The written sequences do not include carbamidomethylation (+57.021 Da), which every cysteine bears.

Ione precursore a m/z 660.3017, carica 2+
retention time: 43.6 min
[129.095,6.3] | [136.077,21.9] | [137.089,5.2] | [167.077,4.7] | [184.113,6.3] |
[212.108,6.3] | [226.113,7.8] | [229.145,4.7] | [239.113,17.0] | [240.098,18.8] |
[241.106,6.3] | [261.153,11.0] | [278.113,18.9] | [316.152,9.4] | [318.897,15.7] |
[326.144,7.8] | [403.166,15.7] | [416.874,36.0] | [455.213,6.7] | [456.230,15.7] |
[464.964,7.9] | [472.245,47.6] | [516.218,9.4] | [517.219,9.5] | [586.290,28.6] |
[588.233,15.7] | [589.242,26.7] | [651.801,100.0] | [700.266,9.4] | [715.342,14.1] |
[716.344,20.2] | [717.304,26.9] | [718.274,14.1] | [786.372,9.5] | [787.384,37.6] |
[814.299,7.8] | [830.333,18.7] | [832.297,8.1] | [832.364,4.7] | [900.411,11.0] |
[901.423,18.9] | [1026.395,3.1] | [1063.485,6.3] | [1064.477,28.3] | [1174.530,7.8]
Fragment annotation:
136.077,immonium Y
239.113,b_2-H2O
240.098,b_2-NH3
261.153,y_2
278.113,int YN
326.144,int NPN
403.166,b_3-NH3
455.213,y_4-NH3
472.245,y_4
516.218,b_4-H2O
586.290,y_5
588.233,b_5-NH3
651.801,precursor-NH3^2+
715.342,y_6
786.372,y_7
830.333,b_7-H2O
900.411,y_8
1063.485,y_9
1174.530,y_10-NH3
Best match: QQYNAENPNNK (confidence 99%)
Monoisotopic mass: 1318.5902 Da; Mass error: -1.0 ppm; Explained intensity: 53%; Precursor neutral mass: 1318.589 Da; Stretches of unproven order: P8-N9, N10-K11

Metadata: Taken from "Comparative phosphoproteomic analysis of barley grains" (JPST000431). Conditions of this sample: organism: Hordeum vulgare; material: seed embryo; extract: phosphopeptide enrichment (HAMMOC). Protein digestion was performed with trypsin. The measurements were made on TripleTOF 5600.